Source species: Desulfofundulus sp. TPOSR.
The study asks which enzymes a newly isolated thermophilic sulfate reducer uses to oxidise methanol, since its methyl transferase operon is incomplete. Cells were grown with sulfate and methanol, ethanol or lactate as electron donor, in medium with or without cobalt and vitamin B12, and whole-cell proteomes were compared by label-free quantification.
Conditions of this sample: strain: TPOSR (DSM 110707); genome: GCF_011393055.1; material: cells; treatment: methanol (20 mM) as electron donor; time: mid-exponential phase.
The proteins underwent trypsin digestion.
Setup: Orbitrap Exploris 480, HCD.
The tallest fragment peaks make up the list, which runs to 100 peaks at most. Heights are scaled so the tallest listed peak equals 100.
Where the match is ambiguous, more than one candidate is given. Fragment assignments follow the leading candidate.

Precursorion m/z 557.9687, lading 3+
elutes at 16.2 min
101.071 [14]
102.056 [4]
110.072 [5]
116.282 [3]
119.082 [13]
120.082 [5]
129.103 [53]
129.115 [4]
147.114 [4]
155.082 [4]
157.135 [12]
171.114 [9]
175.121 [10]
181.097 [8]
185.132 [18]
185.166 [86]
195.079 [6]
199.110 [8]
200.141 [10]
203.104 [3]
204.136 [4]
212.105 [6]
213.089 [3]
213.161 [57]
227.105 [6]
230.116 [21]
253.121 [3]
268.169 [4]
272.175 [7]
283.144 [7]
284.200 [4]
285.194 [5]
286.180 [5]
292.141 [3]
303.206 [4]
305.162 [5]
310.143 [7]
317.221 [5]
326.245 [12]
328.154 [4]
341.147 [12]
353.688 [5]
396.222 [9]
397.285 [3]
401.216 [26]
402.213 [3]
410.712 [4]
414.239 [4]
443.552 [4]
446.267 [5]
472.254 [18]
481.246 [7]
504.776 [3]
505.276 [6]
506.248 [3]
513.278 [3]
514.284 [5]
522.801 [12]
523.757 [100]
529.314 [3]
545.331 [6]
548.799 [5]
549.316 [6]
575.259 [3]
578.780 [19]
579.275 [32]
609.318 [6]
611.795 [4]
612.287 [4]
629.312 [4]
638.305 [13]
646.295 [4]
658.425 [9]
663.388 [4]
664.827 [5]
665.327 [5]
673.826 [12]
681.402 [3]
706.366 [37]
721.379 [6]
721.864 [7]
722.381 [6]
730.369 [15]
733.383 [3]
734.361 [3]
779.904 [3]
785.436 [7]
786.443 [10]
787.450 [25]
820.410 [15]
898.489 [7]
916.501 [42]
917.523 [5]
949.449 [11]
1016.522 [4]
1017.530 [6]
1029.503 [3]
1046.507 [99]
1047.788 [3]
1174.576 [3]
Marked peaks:
y_1 +R: 175.121
y_3 +PE: 401.216
y_4 +A: 472.254
y_5 +H: 609.318
y_5++: 305.162
y_6 +P: 706.366
y_6++: 353.688
y_7 +N: 820.410
y_7++: 410.712
y_8 +E: 949.449
y_9 +P: 1046.507
y_9++: 523.757
y_10 +Q: 1174.576
y_11++ +T: 638.305
y_12++ +A: 673.826
y_13++ +L: 730.369
y_14++ +V: 779.904
b_2 +LV: 213.161
b_3 +L: 326.245
b_4 +A: 397.285
y_10-H2O++: 578.780
y_10-NH3++: 579.275
y_11-H2O++: 629.312
y_12-H2O++: 664.827
y_12-NH3++: 665.327
y_13-H2O++: 721.379
y_13-NH3++: 721.864
a_2: 185.166
internal-PE-CO: 199.110
internal-NP: 212.105
internal-PE: 227.105
internal-TQ: 230.116
internal-LAT-H2O: 268.169
internal-VLA: 284.200
internal-LAT: 286.180
internal-PEN: 341.147
internal-LATQ: 414.239
internal-PENPH: 575.259
internal-PENPHA: 646.295
imm Q: 101.071
imm E: 102.056
imm H: 110.072
imm R: 129.115
Leading candidate: LVLATQPENPHAPER (0.99)
Modified residues: none
Molecular formula: C73H118N22O23
Theoretical neutral mass: 1670.8740 Da
Precursor error: +6.1 ppm
Explained intensity: 63%
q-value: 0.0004
Order not fixed by the main ion series: P13-E14